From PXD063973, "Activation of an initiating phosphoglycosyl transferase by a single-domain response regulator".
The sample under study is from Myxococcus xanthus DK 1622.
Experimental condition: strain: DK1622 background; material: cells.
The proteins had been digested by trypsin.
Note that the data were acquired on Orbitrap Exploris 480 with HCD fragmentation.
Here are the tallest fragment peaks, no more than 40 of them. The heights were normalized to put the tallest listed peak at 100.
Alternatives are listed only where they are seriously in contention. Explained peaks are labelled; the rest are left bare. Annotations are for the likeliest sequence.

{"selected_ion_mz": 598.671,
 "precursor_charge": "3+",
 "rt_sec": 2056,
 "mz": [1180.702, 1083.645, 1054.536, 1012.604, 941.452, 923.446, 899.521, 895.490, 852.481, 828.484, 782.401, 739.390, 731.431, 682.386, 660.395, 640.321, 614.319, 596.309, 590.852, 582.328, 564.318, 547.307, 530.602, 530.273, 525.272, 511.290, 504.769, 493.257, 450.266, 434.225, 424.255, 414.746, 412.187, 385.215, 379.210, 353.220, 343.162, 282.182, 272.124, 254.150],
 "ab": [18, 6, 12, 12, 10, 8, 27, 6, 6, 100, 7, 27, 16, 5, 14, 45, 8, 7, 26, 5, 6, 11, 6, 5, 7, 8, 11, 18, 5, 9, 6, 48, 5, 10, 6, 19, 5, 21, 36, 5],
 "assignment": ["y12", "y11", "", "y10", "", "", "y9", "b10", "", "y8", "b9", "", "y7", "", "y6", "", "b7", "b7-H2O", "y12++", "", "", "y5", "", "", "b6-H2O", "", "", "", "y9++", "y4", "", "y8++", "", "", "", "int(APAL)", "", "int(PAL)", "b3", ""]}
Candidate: GDVIASAPALAPALLSEAK (prob. 99%)
PTMs: none | Molecular formula: C80H136N20O26 | Calculated mass: 1792.9935 Da | Share of listed intensity explained: 66%